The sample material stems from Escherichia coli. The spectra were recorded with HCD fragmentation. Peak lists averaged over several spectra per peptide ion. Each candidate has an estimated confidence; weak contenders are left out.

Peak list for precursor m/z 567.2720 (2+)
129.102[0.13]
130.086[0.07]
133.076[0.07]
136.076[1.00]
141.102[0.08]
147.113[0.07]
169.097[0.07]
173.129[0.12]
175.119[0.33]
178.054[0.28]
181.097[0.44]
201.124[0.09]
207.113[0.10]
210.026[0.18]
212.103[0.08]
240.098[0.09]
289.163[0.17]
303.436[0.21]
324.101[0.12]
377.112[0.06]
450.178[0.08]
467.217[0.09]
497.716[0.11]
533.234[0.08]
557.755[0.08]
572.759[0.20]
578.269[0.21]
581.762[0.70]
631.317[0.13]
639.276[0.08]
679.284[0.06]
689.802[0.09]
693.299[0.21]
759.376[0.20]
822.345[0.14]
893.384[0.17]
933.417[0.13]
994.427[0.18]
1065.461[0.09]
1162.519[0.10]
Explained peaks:
175.119,y1+
759.376,y6+
631.317,y5+
933.417,y7+
173.129,a2+
201.124,b2+
467.217,y7++
First choice: VTM[Carbamyl]QNLNDR, probability 0.99
Formula: C44H76N16O17S | Calculated mass: 1132.5295 Da | Explained intensity: 16% | Bond coverage: 4 of 8 | Residues whose order the peaks leave open: V1-T2, N5-D8